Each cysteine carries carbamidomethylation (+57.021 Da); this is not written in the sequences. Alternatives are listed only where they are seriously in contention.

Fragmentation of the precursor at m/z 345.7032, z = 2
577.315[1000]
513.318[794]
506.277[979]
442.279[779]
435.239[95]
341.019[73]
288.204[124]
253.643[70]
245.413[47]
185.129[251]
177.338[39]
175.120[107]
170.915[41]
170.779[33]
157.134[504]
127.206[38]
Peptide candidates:
1. LAAM[Oxidation]LR - highly likely, 85%
2. IAAM[Oxidation]LR - less likely, 10%
These differ only by I and L, which have the same mass.
PTMs: oxidation on M4 | Elemental formula: C29H55N9O8S | Precursor neutral mass: 689.392 Da | Residues the ladder does not order: none
Labelled peaks, assuming the first:
157.134 a2
175.120 y1
185.129 b2
253.643 y4²⁺
288.204 y2
435.239 y3
442.279 y4-CH4SO
506.277 y4
513.318 y5-CH4SO
577.315 y5

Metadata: Biological source: Homo sapiens. The protein sample was treated with trypsin for digestion. Spectra were acquired by HCD fragmentation.